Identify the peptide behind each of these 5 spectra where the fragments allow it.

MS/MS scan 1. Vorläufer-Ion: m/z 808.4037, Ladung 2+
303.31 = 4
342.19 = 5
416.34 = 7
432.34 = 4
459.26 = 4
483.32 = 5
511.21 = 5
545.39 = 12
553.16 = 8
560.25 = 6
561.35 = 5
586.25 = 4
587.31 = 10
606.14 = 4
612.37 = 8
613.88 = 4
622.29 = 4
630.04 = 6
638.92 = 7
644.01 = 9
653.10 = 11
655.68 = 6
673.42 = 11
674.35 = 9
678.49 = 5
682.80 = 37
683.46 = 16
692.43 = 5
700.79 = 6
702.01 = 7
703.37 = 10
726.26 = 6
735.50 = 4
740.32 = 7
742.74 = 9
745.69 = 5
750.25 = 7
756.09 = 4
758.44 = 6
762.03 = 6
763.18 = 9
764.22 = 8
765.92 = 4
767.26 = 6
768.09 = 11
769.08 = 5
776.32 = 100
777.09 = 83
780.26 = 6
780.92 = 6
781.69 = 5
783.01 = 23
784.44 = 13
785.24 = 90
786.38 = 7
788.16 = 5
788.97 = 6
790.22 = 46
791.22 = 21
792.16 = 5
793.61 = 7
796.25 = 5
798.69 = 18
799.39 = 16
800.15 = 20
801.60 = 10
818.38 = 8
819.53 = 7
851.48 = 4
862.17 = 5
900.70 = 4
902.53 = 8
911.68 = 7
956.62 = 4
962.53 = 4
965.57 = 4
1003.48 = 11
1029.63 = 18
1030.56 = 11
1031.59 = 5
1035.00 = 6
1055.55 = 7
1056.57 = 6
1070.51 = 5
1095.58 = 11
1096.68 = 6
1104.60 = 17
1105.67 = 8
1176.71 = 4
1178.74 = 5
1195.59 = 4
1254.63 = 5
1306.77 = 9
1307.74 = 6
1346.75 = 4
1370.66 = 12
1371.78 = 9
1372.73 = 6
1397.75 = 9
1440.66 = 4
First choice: RLM[Oxidation]QC[Carbamidomethyl]LPNPEDVK
Confidence in the match: good
Matched intensity: 11% | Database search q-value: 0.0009 | Measured neutral mass: 1614.793 Da
Annotated peaks:
b4: 545.39
y5: 587.31
y6-H2O: 683.46
precursor-H2O++: 799.39
b6: 818.38
y8: 911.68
b8: 1029.63
b8 iso1: 1030.56
y11: 1346.75
b11: 1370.66
b11 iso1: 1371.78

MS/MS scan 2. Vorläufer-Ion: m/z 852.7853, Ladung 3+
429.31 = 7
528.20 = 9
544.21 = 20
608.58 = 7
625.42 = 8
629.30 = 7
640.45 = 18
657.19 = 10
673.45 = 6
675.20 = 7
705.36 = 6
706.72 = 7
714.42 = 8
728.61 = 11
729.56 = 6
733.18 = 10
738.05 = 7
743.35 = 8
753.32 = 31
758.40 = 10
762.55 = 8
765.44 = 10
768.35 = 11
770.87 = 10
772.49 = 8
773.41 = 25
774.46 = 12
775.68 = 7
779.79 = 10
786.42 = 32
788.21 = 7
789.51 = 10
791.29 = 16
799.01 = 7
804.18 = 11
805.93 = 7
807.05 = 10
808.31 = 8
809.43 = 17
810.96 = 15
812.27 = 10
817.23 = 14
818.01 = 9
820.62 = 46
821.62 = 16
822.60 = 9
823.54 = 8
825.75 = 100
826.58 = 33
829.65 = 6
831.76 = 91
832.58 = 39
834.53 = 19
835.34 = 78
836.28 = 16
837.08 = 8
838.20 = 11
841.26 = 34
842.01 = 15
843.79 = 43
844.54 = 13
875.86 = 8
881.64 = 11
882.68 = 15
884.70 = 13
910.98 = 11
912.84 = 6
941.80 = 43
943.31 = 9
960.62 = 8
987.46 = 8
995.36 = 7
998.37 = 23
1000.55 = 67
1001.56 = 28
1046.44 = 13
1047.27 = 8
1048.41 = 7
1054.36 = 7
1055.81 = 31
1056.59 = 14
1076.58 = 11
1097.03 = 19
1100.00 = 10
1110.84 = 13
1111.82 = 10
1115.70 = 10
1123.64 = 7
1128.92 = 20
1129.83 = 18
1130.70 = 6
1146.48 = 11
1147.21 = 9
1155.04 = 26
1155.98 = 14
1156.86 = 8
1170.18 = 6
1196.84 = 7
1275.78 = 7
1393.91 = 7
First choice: EAVM[Oxidation]DINKPGPLFKPENGLLETK
Confidence in the match: firm
Matched intensity: 25% | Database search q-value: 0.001 | Measured neutral mass: 2555.334 Da
Annotated peaks:
b4-H2O: 429.31
b5-H2O: 544.21
b6: 675.20
y13++: 743.35
y20+++: 753.32
y21+++: 786.42
b7: 789.51
y15++: 820.62
y16++: 884.70
y17++: 941.80
y18++: 998.37
y9: 1000.55
y9 iso1: 1001.56
y19++: 1055.81
b21++: 1155.04
y11: 1275.78

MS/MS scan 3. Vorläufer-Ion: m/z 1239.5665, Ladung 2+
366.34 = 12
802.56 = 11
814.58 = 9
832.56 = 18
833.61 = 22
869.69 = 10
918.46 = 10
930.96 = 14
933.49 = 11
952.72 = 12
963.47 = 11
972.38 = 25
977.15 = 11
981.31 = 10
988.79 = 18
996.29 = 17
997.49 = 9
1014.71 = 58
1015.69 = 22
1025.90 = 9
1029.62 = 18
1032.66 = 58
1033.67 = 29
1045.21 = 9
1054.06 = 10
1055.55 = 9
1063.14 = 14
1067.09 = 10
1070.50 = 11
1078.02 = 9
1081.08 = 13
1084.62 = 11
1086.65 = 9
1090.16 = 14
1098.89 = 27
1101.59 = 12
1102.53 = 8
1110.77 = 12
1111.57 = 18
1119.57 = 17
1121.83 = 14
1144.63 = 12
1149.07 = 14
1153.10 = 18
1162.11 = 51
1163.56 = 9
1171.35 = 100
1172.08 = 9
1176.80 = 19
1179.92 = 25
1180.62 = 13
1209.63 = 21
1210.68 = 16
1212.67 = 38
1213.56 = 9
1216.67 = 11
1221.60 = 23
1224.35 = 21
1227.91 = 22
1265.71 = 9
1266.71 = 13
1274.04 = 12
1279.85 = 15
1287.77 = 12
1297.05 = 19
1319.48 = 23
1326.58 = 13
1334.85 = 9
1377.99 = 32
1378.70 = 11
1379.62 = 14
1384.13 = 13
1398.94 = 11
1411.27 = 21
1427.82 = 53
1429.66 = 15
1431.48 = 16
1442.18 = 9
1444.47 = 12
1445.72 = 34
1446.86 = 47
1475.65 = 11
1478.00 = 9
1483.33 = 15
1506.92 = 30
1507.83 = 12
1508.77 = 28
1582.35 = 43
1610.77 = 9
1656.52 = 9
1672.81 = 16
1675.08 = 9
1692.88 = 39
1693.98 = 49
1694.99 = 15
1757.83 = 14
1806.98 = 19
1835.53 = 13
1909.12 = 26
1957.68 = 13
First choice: none found
Measured neutral mass: 2477.118 Da

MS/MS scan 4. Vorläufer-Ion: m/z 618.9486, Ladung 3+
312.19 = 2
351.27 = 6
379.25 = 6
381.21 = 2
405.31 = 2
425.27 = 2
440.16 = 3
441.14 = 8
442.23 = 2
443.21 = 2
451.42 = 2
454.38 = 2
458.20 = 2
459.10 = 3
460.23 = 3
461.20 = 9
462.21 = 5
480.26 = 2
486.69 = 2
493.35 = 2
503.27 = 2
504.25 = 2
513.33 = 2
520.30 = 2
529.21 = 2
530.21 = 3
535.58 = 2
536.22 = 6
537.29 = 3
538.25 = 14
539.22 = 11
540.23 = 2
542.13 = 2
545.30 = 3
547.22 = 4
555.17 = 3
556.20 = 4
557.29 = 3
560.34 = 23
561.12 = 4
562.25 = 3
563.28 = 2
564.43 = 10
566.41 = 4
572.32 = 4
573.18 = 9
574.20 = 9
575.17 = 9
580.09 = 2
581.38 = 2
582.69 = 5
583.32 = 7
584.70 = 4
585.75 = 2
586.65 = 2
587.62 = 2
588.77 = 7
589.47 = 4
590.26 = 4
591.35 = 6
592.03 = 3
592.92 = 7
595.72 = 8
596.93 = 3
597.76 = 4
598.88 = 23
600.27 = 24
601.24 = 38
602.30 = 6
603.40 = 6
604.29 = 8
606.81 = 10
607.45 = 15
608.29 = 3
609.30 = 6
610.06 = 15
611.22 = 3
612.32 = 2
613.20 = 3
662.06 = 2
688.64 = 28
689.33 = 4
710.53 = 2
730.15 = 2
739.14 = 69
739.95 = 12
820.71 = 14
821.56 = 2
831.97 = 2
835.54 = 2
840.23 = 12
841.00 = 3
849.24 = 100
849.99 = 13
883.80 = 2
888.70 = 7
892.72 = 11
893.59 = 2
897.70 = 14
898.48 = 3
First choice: ASGYTFTGYYM[Oxidation]HWVR
Confidence in the match: good
Matched intensity: 32% | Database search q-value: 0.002 | Measured neutral mass: 1853.824 Da
Annotated peaks:
b4: 379.25
b5: 480.26
y8++: 564.43
y10++: 688.64
y11++: 739.14
y12++: 820.71
y13++: 849.24
y14++: 892.72

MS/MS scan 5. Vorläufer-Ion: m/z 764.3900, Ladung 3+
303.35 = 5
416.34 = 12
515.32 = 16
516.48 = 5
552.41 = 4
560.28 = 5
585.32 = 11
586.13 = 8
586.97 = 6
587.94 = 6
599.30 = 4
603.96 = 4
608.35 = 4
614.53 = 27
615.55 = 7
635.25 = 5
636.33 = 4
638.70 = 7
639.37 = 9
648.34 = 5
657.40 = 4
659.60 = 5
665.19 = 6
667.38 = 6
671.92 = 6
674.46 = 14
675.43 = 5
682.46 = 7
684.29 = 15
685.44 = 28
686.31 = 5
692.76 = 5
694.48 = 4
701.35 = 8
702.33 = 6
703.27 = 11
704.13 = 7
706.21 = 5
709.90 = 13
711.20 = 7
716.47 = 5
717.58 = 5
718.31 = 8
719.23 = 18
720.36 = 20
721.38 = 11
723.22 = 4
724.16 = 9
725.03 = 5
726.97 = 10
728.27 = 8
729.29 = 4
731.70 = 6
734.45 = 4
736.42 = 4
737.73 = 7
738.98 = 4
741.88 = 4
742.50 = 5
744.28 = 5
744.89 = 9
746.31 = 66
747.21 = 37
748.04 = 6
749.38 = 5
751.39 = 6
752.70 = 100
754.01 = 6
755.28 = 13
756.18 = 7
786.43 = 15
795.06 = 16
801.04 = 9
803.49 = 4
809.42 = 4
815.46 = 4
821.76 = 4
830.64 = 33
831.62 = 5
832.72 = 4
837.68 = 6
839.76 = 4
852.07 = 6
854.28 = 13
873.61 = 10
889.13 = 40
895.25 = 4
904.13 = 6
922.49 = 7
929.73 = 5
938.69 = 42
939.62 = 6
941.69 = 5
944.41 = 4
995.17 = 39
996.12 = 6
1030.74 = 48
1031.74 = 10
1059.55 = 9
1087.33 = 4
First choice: AFLEVNEEGSEAAASTAVVIAGR
Confidence in the match: good
Matched intensity: 35% | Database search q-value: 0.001 | Measured neutral mass: 2290.148 Da
Annotated peaks:
y3: 303.35
y4: 416.34
y5: 515.32
y5 iso1: 516.48
b5: 560.28
y6: 614.53
y6 iso1: 615.55
b6 or b13++: 674.46
y7: 685.44
y7 iso1: 686.31
b14++: 709.90
y8: 786.43
b16-H2O++: 795.06
b7: 803.49
b17-H2O++: 830.64
y9: 873.61
b18++: 889.13
b19++: 938.69
b20++: 995.17
b21++: 1030.74

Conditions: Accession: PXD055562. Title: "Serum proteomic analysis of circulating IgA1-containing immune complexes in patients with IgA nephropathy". Taxon: Homo sapiens. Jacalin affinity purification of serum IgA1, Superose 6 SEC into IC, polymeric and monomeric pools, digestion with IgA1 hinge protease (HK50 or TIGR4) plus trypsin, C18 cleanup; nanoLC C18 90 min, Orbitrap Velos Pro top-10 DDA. Cleavage enzyme: trypsin. Spectrometer: LTQ Orbitrap Velos. Fragment m/z values are accurate only to about 0.5.